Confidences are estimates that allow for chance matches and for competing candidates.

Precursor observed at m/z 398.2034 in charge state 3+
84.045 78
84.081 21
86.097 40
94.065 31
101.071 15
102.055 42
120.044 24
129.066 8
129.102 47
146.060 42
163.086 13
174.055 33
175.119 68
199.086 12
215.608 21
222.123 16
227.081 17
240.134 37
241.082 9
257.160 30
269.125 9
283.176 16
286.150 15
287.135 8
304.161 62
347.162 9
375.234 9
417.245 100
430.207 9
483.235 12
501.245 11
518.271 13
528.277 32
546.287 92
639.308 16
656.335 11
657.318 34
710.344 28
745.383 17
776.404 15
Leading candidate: EKW(+3.99)AQELER - high
Elemental formula: C51H81N15O18 | Bonds covered: 5 of 8 | Neutral mass: 1191.588 Da | Order not shown by the fragments: E1-W3, A4-Q5
Labelled peaks:
imm. E-18: 84.05
imm. K-17: 84.08
imm. L/I: 86.10
imm. Q: 101.07
a1: 102.06
y1: 175.12
b3-18^2: 215.61
b2-18: 240.13
y2-18: 286.15
y2-17: 287.14
y2: 304.16
y3: 417.25
b3-18: 430.21
b4-18: 501.25
KW(+3.99)AQ internal: 518.27
y4-18: 528.28
y4: 546.29
y5-18: 656.34
y5-17: 657.32
y6: 745.38

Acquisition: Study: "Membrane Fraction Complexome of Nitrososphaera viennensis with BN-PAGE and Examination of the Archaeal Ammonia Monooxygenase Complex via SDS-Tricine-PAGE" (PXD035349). The sample was obtained from Nitrososphaera viennensis EN76. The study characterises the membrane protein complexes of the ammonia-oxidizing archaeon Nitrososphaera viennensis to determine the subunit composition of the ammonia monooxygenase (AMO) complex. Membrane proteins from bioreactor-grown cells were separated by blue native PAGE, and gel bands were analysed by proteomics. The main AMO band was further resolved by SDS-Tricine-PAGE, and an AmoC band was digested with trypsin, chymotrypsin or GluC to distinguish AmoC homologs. Recorded for this sample: strain: EN76; material: membrane fraction; medium: freshwater medium with ammonium chloride and pyruvate; setting: continuous bioreactor culture; extract: n-dodecyl-beta-D-maltoside solubilised membrane proteins, gel bands. The proteins underwent trypsin digestion. Data were collected on Q Exactive HF. Multiply charged fragments may be listed at their singly charged m/z, since the data were charge-deconvoluted.